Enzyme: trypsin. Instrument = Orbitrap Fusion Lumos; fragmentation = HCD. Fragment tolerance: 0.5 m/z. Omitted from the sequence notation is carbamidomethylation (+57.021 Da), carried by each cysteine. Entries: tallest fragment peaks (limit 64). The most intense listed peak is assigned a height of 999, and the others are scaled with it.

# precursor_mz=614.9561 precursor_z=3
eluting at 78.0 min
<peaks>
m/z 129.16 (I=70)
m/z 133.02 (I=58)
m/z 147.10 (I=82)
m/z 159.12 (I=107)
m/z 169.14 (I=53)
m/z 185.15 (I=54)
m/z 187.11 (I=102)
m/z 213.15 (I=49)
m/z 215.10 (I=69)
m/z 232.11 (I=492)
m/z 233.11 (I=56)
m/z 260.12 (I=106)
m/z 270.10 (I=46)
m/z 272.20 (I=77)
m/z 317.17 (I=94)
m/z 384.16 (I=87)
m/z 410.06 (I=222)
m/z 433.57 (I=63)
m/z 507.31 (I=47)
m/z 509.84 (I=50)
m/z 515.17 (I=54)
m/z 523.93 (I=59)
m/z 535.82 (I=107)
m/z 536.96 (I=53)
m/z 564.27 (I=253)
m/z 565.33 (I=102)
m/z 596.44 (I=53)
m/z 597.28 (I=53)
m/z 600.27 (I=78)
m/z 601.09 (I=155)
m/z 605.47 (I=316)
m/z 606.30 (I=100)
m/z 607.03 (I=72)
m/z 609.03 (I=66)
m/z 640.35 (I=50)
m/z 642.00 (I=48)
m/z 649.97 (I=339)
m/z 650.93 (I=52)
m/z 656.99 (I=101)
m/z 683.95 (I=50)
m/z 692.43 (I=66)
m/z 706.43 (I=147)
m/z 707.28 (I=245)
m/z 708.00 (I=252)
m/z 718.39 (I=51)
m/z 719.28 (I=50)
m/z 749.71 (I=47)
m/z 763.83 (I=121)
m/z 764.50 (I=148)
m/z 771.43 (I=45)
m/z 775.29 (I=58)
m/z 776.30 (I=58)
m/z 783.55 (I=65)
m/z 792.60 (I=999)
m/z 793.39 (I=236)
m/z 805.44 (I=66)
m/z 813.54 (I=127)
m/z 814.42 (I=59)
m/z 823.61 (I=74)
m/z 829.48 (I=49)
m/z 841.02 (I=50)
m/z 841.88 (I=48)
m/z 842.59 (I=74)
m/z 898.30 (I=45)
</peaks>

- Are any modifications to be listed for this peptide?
  Negative.

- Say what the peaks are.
  147.10 y1; 813.54 y6; 535.82 y8^2; 600.27 y9^2; 656.99 y10^2; 707.28 y11^2; 763.83 y12^2; 792.60 y13^2; 260.12 b2; 317.17 b3; 159.12 b3^2; 564.27 b10^2; 129.16 y1-H2O; 133.02 a1; 232.11 a2; 814.42 y6 iso1

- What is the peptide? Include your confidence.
  CVGITIETRPDYCMK
Confidence: 0.99
Alternative assignments: nothing close

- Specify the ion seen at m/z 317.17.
  The ion b3 gives the peak at m/z 317.17; it corresponds to the first 3 residues (CVG), charge 1+.

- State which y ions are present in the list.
  y1, y6, y8, y9, y10, y11, y12 and y13.

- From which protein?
  Elongator complex protein 3 (Elp3, Q9CZX0), residues 215 to 229.

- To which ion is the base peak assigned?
  The ion y13^2 accounts for m/z 792.60: the last 13 residues (GITIETRPDYCMK), charge 2+.